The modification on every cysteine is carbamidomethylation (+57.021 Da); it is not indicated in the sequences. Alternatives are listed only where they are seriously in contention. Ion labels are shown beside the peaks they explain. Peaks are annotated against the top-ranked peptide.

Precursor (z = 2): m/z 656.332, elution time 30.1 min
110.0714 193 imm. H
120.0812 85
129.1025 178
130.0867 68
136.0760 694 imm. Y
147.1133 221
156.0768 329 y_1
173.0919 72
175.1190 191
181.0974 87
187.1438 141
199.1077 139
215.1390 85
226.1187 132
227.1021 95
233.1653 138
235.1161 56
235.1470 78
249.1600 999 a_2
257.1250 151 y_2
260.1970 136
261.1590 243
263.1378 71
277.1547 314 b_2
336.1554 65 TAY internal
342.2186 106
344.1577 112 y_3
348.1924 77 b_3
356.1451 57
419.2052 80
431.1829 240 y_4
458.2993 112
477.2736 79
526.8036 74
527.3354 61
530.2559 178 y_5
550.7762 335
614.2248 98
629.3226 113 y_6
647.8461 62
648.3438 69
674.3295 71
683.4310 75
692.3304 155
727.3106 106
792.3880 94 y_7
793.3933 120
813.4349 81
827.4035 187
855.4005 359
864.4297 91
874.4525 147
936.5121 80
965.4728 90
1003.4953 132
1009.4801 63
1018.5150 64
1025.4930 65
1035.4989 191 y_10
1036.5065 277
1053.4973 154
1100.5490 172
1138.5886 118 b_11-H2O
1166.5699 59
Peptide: YIATAYVVSSTH
Conf.: 0.99
Calculated mass: 1310.6507 Da; Bond coverage: 9 of 11; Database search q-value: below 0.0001; Measured neutral mass: 1310.649 Da; Stretches of unproven order: Y1-I2, T4-A5

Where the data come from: The sample was prepared from Bos taurus. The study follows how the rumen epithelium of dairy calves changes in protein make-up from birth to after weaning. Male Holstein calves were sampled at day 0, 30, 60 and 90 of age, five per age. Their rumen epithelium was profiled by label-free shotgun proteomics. Conditions of this sample: strain: Holstein; material: rumen epithelium. Digestion was done with trypsin. Measured on Q Exactive HF (HCD).